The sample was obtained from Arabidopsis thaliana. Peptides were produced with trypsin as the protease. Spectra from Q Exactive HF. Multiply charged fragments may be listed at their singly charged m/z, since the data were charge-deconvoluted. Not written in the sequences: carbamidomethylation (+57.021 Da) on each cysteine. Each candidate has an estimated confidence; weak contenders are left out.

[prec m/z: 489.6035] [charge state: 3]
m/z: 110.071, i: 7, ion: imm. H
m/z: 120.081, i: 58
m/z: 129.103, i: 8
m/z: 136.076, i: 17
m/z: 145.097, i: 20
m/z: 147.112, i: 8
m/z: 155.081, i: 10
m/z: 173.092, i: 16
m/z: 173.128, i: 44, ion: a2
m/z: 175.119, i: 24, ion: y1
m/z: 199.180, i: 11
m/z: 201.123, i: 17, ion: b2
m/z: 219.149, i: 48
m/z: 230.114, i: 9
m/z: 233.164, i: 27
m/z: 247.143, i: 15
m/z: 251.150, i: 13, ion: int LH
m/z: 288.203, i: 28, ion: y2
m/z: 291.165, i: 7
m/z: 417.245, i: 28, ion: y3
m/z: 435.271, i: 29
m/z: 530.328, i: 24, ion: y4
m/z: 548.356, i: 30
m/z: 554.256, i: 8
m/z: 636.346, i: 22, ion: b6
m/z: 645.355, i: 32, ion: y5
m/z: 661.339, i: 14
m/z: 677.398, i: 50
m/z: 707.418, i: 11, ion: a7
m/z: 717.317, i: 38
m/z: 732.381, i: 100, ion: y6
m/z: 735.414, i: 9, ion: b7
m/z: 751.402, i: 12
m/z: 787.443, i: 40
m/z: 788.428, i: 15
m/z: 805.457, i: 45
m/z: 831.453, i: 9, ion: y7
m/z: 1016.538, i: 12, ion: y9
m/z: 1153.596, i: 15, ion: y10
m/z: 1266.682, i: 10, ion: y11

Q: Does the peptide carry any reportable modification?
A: No.

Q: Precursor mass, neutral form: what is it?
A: By the relation M = (m/z − 1.00728) × 3, M is 1465.789 Da.

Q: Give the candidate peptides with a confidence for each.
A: TVLHGQVSDIELR, probability 0.99